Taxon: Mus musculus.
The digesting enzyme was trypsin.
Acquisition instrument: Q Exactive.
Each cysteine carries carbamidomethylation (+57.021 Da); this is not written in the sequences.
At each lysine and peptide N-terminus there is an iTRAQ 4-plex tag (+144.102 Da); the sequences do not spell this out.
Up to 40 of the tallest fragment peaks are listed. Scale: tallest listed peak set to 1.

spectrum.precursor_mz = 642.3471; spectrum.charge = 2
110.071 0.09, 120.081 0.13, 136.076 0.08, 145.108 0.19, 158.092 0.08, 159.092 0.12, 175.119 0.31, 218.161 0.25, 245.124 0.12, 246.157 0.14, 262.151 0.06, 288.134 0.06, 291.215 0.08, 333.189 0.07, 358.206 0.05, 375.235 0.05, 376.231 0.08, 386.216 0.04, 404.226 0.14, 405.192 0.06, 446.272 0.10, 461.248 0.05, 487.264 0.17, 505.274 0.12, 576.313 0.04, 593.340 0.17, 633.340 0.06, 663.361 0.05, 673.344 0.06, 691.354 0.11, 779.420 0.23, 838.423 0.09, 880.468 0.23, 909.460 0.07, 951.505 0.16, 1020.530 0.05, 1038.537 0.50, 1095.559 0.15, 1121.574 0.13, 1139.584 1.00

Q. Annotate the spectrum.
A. 120.081 immonium F, 145.108 intact tag, 158.092 y1-NH3+, 159.092 immonium W, 175.119 y1+, 218.161 a1+, 245.124 y2-NH3+, 246.157 b1+, 262.151 y2+, 288.134 internal-TW, 333.189 b2+, 358.206 y3-NH3+, 375.235 y3+, 376.231 a3+, 386.216 b3-H2O+, 404.226 b3+, 405.192 internal-WFA, 446.272 y4+, 487.264 b4-H2O+, 505.274 b4+, 576.313 y5-NH3+, 593.340 y5+, 633.340 precursor-H2O++, 663.361 a5+, 673.344 b5-H2O+, 691.354 b5+, 779.420 y6+, 838.423 b6+, 880.468 y7+, 909.460 b7+, 951.505 y8+, 1020.530 y9-H2O+, 1038.537 y9+

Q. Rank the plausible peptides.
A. TSATWFALSR
Conf.: 99%
Competing matches: none close

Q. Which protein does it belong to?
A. Sodium/potassium-transporting ATPase subunit alpha-1 (Atp1a1, Q8VDN2), residues 414 to 423.

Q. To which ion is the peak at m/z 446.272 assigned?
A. m/z 446.272 is due to y4+, that is, the last 4 residues (ALSR), charge 1+.

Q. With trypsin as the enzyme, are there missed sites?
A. Zero.